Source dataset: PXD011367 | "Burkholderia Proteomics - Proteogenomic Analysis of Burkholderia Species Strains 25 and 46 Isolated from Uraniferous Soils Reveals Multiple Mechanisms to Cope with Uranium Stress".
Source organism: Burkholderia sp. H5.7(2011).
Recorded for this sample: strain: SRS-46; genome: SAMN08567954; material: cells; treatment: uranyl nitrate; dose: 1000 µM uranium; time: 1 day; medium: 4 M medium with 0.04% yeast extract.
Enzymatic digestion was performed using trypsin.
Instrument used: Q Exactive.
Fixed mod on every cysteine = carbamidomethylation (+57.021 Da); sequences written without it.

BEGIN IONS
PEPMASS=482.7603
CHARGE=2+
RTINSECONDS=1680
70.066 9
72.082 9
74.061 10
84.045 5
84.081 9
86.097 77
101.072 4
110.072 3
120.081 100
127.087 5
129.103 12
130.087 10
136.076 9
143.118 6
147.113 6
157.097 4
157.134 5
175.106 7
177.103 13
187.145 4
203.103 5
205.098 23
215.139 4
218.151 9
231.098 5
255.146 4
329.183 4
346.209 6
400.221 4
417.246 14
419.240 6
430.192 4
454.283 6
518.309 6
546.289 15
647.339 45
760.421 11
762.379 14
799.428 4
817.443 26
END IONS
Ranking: no peptide assigned
Precursor neutral mass: 963.506 Da